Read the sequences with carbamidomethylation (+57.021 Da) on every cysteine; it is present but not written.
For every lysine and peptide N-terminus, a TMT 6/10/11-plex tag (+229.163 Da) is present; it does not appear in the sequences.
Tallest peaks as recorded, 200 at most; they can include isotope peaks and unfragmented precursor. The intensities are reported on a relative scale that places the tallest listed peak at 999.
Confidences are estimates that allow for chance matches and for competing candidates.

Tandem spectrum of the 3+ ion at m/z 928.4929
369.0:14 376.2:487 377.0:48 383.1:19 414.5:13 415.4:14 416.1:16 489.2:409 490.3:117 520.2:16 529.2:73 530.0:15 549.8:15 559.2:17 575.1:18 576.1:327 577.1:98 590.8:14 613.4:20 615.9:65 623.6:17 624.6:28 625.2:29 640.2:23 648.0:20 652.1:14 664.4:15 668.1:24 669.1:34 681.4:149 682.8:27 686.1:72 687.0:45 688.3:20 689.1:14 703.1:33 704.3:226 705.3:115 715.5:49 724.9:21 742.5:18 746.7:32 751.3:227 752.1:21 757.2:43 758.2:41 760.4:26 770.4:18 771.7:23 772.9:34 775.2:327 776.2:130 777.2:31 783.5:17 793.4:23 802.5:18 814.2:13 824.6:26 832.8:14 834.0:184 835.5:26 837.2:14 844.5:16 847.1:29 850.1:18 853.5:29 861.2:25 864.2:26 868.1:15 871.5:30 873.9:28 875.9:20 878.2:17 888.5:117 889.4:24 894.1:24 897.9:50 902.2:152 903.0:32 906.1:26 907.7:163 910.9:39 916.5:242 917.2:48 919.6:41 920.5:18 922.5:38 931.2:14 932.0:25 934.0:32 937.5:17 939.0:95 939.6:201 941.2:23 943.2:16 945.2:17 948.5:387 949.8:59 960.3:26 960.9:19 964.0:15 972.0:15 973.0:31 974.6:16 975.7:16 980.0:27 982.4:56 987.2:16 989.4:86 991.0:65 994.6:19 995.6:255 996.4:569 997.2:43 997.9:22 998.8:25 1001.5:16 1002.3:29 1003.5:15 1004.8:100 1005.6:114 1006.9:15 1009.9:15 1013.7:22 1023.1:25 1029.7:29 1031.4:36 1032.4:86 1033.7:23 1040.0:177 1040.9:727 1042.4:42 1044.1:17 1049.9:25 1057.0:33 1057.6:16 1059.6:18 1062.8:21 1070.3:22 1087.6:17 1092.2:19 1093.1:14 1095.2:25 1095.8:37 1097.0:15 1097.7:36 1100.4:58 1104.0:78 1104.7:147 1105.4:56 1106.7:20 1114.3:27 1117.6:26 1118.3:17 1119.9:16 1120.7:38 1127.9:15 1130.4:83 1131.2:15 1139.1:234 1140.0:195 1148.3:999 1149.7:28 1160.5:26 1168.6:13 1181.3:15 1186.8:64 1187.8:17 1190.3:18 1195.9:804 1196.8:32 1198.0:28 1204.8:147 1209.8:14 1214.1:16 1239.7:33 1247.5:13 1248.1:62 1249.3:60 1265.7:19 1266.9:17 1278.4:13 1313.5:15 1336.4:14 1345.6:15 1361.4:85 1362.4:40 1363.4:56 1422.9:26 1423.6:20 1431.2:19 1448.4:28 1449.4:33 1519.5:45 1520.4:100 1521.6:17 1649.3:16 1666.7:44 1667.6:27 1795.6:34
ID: DALSSCQEQLSAFQTLAQSLK
Confidence: 99%
Molecular formula: C114[13C]8H201N29[15N]2O40S
Theoretical neutral mass: 2782.4577 Da
Precursor mass error: -0.3 ppm
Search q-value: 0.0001
Taxon: Mus musculus
Neutral mass: 2782.457 Da
Annotated peaks: 376.2 y1 | 489.2 y2 | 576.1 y3 | 704.3 y4 | 775.2 y5 | 888.5 y6 | 989.4 y7 | 1117.6 y8 | 529.2 b3 | 1361.4 b10 | 681.4 b10^2+ | 1448.4 b11 | 1519.5 b12 | 1666.7 b13 | 834.0 b13^2+ | 948.5 b15^2+ | 1004.8 b16^2+ | 1104.7 b18^2+ | 1148.3 b19^2+ | 1204.8 b20^2+ | 751.3 b12-H2O^2+ | 939.6 b15-H2O^2+ | 1139.1 b19-H2O^2+ | 1195.9 b20-H2O^2+ | 1040.9 y16^2+ or b17^2+ | 377.0 y1 isotope | 490.3 y2 isotope | 577.1 y3 isotope | 705.3 y4 isotope | 776.2 y5 isotope | 889.4 y6 isotope | 1362.4 b10 isotope | 1667.6 b13 isotope

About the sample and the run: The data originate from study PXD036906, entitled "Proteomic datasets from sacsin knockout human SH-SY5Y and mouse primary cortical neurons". Sample from Mus musculus. enzyme=trypsin. For these spectra the fragmentation method was CID. Fragments were measured at unit resolution, so match them within 0.5 m/z.